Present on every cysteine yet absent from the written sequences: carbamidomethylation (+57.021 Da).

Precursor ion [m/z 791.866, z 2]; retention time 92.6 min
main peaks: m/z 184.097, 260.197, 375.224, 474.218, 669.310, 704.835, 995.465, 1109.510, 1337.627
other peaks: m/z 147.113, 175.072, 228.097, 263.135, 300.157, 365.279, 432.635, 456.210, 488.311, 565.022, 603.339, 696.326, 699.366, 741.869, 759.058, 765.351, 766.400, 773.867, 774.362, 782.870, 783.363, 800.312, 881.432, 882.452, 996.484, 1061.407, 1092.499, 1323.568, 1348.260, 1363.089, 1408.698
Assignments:
y1: 147.113
y2: 260.197
y3: 375.224
y4: 488.311
y5: 603.339
y6: 766.400
y7: 881.432
y8: 995.465
y9: 1109.510
y10: 1337.627
y10++: 669.310
y11++: 704.835
b2: 175.072
b4: 474.218
y9-NH3: 1092.499
y11-NH3++: 696.326
b3-H2O: 228.097
b4-H2O: 456.210
b7-NH3: 800.312
precursor-H2O++: 782.870
precursor-NH3++: 783.363
int(AK(+100.02)): 300.157
Candidate: SSAK(+100.02)NNDYDLDLK, near certain, 99%
Mods: succinylation on K4; Formula: C66H103N17O28; Cleavages seen: 11 of 12; Source protein: External NADH-ubiquinone oxidoreductase 1, mitochondrial (NDE1, P40215); Protein positions: 202-214; Organism: Saccharomyces cerevisiae; Neutral mass: 1581.717 Da; Order not shown by the fragments: none

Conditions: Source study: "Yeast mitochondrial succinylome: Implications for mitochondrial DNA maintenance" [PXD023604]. Derived from Saccharomyces cerevisiae. Protease used: trypsin. Data were collected with HCD fragmentation on LTQ Orbitrap Elite.